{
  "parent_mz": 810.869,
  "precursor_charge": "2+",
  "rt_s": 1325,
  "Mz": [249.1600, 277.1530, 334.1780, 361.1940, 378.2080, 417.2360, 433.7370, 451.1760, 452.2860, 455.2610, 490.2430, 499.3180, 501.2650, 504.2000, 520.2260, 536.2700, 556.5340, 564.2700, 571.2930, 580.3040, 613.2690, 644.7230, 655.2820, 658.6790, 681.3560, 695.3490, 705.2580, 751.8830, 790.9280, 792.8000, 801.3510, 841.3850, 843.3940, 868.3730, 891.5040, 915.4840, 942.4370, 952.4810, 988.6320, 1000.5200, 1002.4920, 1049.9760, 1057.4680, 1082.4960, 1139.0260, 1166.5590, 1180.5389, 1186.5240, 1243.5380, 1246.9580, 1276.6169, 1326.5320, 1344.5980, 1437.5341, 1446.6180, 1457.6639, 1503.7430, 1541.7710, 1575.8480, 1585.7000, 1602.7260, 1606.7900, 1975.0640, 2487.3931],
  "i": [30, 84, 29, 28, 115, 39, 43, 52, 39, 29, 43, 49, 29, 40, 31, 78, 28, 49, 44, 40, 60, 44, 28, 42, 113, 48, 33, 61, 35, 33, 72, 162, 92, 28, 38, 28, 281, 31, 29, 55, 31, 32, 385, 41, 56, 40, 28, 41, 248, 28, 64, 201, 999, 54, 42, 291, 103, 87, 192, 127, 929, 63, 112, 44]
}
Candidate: YLTGEDTC(cam)TYEIR - 99%
Molecular formula: C69H105N17O26S; Backbone bonds with an ion: 10 of 12; Observed mass: 1619.723 Da
Identified fragments:
249.16 → a2
277.15 → b2
378.21 → b3
520.23 → y8-H2O²⁺
564.27 → b5
580.30 → y4
613.27 → y10-H2O²⁺
681.36 → y5
841.39 → y6
942.44 → y7
1057.47 → y8
1186.52 → y9
1243.54 → y10
1344.60 → y11
1446.62 → b12
1457.66 → y12

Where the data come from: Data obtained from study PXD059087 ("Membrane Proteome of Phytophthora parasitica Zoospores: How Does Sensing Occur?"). This sample is of Phytophthora nicotianae origin. Recorded for this sample: material: zoospore flagella membrane fraction; time: zoospore stage; medium: V8 liquid medium, then 2% water agar for 7 days, zoospores released in water; extract: membrane-enriched (Mem-PER), SDS-PAGE gel band in-gel tryptic digest. The digest was prepared with trypsin. Measurements were performed with timsTOF Pro as the instrument.